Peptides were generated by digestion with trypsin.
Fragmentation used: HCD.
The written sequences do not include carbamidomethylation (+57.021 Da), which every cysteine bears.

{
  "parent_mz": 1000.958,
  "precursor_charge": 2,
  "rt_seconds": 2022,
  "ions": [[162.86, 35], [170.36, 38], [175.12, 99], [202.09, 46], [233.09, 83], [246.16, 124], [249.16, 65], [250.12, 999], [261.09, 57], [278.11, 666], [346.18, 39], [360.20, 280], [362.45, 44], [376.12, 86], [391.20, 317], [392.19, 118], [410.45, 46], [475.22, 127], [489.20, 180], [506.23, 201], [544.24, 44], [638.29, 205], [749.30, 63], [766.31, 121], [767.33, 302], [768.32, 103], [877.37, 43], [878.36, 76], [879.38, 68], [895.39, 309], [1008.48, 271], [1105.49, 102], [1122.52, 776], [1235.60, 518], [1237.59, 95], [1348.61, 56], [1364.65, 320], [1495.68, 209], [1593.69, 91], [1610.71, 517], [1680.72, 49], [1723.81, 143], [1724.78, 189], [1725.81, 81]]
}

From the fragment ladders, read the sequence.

The precursor has m/z 1000.958 and charge 2+, which gives a neutral mass of 1999.901 Da.

The y series is read from the C-terminus and starts from water plus a proton (19.018):
y1 175.12: +156.10 = R
y2 246.16: +71.04 = A
y3 360.20: +114.04 = N
y4 475.22: +115.02 = D
y5 638.29: +163.07 = Y
y6 767.33: +129.04 = E
y7 895.39: +128.06 = Q
y8 1008.48: +113.09 = L/I
y9 1122.52: +114.04 = N
y10 1235.60: +113.08 = L/I
y11 1364.65: +129.05 = E
y12 1495.68: +131.03 = M
y13 1610.71: +115.03 = D
y14 1723.81: +113.10 = L/I
From the last y ion to the intact peptide (MH+): 277.10 = a gap that could be N + Y

b ions, from the N-terminus, starting at a proton (1.007):
b2 278.11: +277.10 = a gap that could be N + Y
b3 391.20: +113.09 = L/I
b4 506.23: +115.03 = D
b6 766.31: +260.08 = a gap that could be E + M

From these steps alone: <gap 277.10>LDMELNLQEYDNAR. L stands for leucine or isoleucine, which have the same mass.

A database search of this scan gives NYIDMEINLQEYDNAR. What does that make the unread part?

277.10 Da is NY, whose residues add up to 277.106.
Whole peptide: calculated 1999.895 Da, measured 1999.901.

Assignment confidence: 0.99
Fragment assignments: {"y1": 175.12, "y2": 246.16, "a2": 250.12, "b2-NH3": 261.09, "b2": 278.11, "y3": 360.20, "int. DME": 376.12, "b3": 391.20, "y4": 475.22, "b4-NH3": 489.20, "b4": 506.23, "y5": 638.29, "b6": 766.31, "y6": 767.33, "y7-NH3": 878.36, "y7": 895.39, "y8": 1008.48, "y9-NH3": 1105.49, "y9": 1122.52, "y10": 1235.60, "y11": 1364.65, "y12": 1495.68, "y13-NH3": 1593.69, "y13": 1610.71, "y14": 1723.81}